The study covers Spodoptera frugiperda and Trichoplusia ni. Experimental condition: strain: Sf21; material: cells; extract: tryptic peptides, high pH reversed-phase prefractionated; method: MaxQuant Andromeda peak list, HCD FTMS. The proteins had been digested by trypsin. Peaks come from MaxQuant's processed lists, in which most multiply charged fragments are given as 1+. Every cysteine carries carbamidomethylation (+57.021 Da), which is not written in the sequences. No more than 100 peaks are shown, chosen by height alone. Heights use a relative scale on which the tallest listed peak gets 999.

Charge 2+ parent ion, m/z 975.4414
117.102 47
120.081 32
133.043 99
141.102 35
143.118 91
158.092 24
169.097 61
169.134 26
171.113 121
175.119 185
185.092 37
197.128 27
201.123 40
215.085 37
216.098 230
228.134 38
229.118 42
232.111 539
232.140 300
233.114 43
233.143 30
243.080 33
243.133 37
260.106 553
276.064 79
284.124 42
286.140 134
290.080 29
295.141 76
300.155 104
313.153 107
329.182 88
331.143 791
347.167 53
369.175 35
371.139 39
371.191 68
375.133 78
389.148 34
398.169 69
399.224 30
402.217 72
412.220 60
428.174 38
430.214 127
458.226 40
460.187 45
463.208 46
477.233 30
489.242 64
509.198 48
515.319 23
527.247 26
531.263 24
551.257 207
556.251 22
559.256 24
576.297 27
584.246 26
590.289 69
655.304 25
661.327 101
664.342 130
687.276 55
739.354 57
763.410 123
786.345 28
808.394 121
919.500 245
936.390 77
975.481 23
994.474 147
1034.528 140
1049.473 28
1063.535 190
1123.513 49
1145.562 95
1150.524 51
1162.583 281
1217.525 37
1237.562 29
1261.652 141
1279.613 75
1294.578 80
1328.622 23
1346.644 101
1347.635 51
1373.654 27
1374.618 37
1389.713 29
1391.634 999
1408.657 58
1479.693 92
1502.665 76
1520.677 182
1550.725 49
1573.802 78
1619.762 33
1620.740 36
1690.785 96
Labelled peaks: imm F at 120.081; a1 at 133.043; internal VA-CO at 143.118; y1-NH3 at 158.092; internal VA at 171.113; y1 at 175.119; internal VE-CO at 201.123; internal VE at 229.118; a2 at 232.111; a2 13C at 233.114; b2 at 260.106; internal EPG at 284.124; internal AVE at 300.155; b3 at 331.143; internal EPGN at 398.169; internal VAVE at 399.224; a4 at 402.217; b4 at 430.214; y5 at 489.242; a5 at 531.263; b5 at 559.256; internal PGNEW at 584.246; y6 at 590.289; y7 at 661.327; y8 at 808.394; y9 at 994.474; y10 at 1123.513; y11 at 1237.562; y12 at 1294.578; y13-NH3 at 1374.618; y13 at 1391.634; y14-H2O at 1502.665; y14 at 1520.677; y16 at 1690.785
Rank 1: CVAVEPGNEWFATGAADR, very high, 99%
Modifications: only the fixed ones
Chemical formula: C84H124N24O28S
Monoisotopic mass: 1948.8738 Da
Precursor mass error: -2.8 ppm
Intensity explained: 52%
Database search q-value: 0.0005